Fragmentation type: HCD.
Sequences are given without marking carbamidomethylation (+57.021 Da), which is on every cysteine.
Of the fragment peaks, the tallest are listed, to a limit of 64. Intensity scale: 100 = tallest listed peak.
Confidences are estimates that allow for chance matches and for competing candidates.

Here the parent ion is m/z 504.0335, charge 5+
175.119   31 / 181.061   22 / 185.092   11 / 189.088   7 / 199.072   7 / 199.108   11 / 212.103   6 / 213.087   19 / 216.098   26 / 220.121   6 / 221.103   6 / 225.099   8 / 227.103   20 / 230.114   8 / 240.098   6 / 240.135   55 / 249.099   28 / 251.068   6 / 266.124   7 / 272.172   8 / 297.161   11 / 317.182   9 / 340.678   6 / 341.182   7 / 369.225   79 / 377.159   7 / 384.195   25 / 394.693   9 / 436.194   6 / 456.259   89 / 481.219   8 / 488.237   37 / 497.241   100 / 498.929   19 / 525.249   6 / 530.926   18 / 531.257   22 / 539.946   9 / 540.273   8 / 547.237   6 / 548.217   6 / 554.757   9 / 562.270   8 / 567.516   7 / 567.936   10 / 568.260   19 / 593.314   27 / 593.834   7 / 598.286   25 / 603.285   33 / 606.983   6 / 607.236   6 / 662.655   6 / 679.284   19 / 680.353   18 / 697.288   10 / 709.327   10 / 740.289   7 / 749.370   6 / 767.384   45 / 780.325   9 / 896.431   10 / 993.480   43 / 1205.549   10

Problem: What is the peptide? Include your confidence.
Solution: SQQHSETQGAEKPDPESSHSPPR (99%)

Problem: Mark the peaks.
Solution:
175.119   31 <y1> / 181.061   22 <none> / 185.092   11 <int(SP)> / 189.088   7 <none> / 199.072   7 <b2-NH3> / 199.108   11 <int(PE-CO)> / 212.103   6 <int(TQ-H2O)> / 213.087   19 <int(PD)> / 216.098   26 <b2> / 220.121   6 <y4-NH3(2+)> / 221.103   6 <none> / 225.099   8 <int(HS)> / 227.103   20 <int(PE)> / 230.114   8 <int(TQ)> / 240.098   6 <none> / 240.135   55 <none> / 249.099   28 <none> / 251.068   6 <none> / 266.124   7 <int(QH)> / 272.172   8 <y2> / 297.161   11 <y5(2+)> / 317.182   9 <none> / 340.678   6 <y6(2+)> / 341.182   7 <int(KPD)> / 369.225   79 <y3> / 377.159   7 <none> / 384.195   25 <y7(2+)> / 394.693   9 <none> / 436.194   6 <none> / 456.259   89 <y4> / 481.219   8 <b4> / 488.237   37 <y13(3+)> / 497.241   100 <y9(2+)> / 498.929   19 <none> / 525.249   6 <none> / 530.926   18 <y15(3+)> / 531.257   22 <y15(3+) isotope> / 539.946   9 <none> / 540.273   8 <none> / 547.237   6 <none> / 548.217   6 <none> / 554.757   9 <y10(2+)> / 562.270   8 <none> / 567.516   7 <none> / 567.936   10 <none> / 568.260   19 <none> / 593.314   27 <y5> / 593.834   7 <none> / 598.286   25 <none> / 603.285   33 <y11(2+)> / 606.983   6 <none> / 607.236   6 <none> / 662.655   6 <none> / 679.284   19 <b6-H2O> / 680.353   18 <y6> / 697.288   10 <b6> / 709.327   10 <none> / 740.289   7 <none> / 749.370   6 <y7-H2O> / 767.384   45 <y7> / 780.325   9 <b7-H2O> / 896.431   10 <y8> / 993.480   43 <y9> / 1205.549   10 <y11>

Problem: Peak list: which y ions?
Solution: y1, y2, y3, y4, y5, y6, y7, y8, y9, y10, y11, y13 and y15.

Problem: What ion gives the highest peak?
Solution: The m/z 497.241 peak is y9(2+), meaning the last 9 residues (PESSHSPPR), charge 2+.

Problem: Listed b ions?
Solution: b2, b4 and b6.

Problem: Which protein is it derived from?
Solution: Ubiquinone biosynthesis protein COQ9, mitochondrial (COQ9, O75208), residues 59 to 81.